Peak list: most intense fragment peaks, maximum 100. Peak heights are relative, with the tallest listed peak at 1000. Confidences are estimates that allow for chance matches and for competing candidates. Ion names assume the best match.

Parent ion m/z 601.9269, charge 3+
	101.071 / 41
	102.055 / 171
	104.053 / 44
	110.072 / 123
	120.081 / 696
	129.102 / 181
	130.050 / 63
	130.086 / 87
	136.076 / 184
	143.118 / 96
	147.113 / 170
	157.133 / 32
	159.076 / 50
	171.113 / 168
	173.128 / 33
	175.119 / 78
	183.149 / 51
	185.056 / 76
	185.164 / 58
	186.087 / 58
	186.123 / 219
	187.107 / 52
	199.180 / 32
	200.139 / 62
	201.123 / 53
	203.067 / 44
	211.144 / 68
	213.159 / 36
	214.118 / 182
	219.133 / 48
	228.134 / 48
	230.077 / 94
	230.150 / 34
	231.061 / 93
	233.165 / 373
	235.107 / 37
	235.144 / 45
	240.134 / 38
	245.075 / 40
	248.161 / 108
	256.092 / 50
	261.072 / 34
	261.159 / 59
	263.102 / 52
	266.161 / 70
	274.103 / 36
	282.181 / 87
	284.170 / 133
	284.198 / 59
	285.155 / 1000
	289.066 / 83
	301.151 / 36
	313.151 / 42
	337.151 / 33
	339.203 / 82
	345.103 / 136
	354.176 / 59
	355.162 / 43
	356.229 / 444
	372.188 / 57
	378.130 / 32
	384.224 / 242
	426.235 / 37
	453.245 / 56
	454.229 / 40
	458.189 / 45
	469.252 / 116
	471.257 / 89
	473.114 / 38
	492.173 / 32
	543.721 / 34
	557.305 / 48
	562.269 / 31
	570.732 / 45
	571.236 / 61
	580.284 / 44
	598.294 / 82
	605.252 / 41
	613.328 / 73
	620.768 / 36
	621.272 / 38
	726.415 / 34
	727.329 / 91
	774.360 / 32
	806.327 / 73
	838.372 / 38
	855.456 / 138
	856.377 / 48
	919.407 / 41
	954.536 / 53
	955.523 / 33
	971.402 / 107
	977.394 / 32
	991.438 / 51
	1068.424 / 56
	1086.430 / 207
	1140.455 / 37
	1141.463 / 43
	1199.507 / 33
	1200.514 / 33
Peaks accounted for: 101.07: imm. Q | 102.06: imm. E | 110.07: imm. H | 120.08: imm. F | 129.10: y1-H2O | 130.09: y1-NH3 | 147.11: y1 | 233.17: a2 | 261.16: b2 | 266.16: y2-H2O | 284.17: y2 | 345.10: internal DDN | 355.16: y6-H2O(2+) | 378.13: internal FDD | 458.19: internal DDNL | 469.25: y4 | 492.17: internal FDDN | 543.72: y9(2+) | 580.28: y5-H2O | 598.29: y5 | 605.25: b5 | 727.33: y6 | 838.37: y7-H2O | 856.38: y7 | 971.40: y8 | 1068.42: y9-H2O | 1086.43: y9 | 1199.51: y10 | 1200.51: y10 M+1
Proposed sequence: LFDDNLDDEEEGQHK, 0.99
Mods: none | Calculated monoisotopic mass: 1802.7595 Da | Bonds covered: 10 of 14 | Observed mass: 1802.759 Da

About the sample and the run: Sample origin: Drosophila melanogaster. Peptides were generated by digestion with trypsin. The fragmentation method was HCD, and the measurements were made on Q Exactive.